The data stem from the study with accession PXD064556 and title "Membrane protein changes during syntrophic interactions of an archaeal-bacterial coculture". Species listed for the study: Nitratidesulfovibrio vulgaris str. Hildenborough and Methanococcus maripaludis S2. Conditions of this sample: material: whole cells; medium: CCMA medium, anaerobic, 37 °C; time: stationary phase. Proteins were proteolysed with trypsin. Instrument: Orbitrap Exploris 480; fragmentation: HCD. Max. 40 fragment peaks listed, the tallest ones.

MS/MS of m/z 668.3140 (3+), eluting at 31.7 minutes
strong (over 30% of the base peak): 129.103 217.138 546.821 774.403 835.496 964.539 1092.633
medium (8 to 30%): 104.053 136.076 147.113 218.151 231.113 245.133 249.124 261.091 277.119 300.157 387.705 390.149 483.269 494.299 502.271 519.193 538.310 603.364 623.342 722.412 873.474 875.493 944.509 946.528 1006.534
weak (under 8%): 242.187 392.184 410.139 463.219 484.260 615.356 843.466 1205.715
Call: EFMEMYDIAVPGHPNPR, strong, 90%
Formula: C89H131N23O26S2
Precursor error: +6.2 ppm
Bond coverage: 5 of 16
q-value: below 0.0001
From protein: Hydrogenase, CooU subunit, putative (DVU_2290, Q729Q9)
Organism: Nitratidesulfovibrio vulgaris
Measured neutral mass: 2001.920 Da
Marked peaks:
m/z 104.053: imm(M)
m/z 136.076: imm(Y)
m/z 249.124: a2
m/z 277.119: b2
m/z 300.157: internal DIA
m/z 387.705: y7(2+)
m/z 390.149: b3-H2O
m/z 392.184: internal YDI
m/z 410.139: internal MYD
m/z 463.219: internal YDIA
m/z 483.269: y4
m/z 519.193: b4-H2O
m/z 774.403: y7
m/z 873.474: y8
m/z 944.509: y9
Likely also present: MLKELVEYIAK, charge 2, m/z 668.89; its peaks: y1 147.113, y2 218.151, b2 245.133, y4 494.299, b4 502.271, b5 615.356, y5 623.342, y6 722.412, y7 835.496, b7 843.466, y8 964.539, b8 1006.534, y9 1092.633, y10 1205.715